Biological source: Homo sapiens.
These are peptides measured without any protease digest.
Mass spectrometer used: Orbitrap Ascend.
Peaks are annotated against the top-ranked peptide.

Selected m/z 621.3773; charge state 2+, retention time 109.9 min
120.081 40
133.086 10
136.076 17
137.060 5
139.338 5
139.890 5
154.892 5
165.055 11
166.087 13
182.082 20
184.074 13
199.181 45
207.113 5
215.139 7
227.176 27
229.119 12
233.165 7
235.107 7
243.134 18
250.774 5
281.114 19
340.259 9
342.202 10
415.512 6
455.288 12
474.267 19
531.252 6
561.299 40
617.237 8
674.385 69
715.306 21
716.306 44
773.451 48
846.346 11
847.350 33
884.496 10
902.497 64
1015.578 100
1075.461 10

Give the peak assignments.
199.18 (a2), 215.14 (LE-CO internal), 227.18 (b2), 229.12 (EV internal), 243.13 (LE internal), 340.26 (b3), 342.20 (LEV internal), 455.29 (LLEV internal), 474.27 (y4), 561.30 (y5), 674.39 (y6), 773.45 (y7), 902.50 (y8), 1015.58 (y9)

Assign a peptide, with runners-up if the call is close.
LLLEVISGERL
Conf.: 0.99

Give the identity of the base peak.
The m/z 1015.578 peak is y9, meaning the last 9 residues (LEVISGERL), charge 1+.